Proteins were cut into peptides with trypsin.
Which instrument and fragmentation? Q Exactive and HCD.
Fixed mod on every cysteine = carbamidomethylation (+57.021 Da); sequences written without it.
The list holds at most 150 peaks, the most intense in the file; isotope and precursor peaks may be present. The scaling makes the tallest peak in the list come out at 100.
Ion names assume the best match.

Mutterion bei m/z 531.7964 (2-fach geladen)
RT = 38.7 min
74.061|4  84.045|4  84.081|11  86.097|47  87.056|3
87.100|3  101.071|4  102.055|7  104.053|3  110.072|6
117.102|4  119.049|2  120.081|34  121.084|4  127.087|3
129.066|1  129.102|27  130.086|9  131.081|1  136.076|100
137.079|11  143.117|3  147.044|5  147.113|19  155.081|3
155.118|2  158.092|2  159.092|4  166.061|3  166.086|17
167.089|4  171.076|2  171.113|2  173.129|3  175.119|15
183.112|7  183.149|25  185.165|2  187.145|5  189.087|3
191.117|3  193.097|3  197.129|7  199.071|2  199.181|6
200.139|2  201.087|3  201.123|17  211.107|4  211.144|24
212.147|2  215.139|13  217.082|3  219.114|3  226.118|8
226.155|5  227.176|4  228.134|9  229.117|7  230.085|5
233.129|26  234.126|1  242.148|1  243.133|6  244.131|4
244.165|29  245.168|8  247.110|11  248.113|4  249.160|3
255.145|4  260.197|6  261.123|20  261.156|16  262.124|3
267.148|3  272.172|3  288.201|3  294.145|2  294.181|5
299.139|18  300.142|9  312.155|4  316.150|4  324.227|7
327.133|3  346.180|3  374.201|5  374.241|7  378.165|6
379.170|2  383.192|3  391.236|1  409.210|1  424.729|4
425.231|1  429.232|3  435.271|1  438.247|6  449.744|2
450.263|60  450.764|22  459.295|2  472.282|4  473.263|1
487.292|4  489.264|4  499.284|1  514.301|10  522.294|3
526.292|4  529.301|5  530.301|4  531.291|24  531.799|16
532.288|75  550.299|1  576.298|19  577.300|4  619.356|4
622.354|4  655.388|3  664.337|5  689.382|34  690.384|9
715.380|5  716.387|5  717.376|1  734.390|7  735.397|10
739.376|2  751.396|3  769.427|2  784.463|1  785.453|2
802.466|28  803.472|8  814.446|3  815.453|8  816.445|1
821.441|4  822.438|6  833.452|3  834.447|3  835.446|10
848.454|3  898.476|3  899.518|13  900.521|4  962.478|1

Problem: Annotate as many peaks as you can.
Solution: 147.113 is y_1 +K, 261.156 is y_2 +N, 374.241 is y_3 +I, 489.264 is y_4 +D, 576.298 is y_5 +S, 689.382 is y_6 +L, 802.466 is y_7 +L, 899.518 is y_8 +P, 450.263 is y_8(2+), 261.123 is b_2 +YP, 487.292 is b_4 +LL, 129.102 is y_1-18, 130.086 is y_1-17, 244.131 is y_2-17, 784.463 is y_7-18, 233.129 is a_2, 459.295 is a_4, 173.129 is int. LS-28, 183.112 is int. LS-18, 183.149 is int. PL-28, 199.181 is int. LL-28, 200.139 is int. IN-28, 201.123 is int. LS, 211.144 is int. PL, 227.176 is int. LL, 228.134 is int. IN, 229.117 is int. DI, 316.150 is int. LSD, 324.227 is int. PLL, 429.232 is int. LLSD, 84.081 is immonium K-17, 86.097 is immonium L/I, 87.056 is immonium N, 136.076 is immonium Y, 87.100 is immonium L/I isotope, 137.079 is immonium Y isotope, 212.147 is int. PL isotope, 262.124 is b_2 isotope, 450.764 is y_8(2+) isotope, 577.300 is y_5 isotope, 690.384 is y_6 isotope, 803.472 is y_7 isotope, 900.521 is y_8 isotope

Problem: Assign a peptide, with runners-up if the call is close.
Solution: YPLLSDINK 99%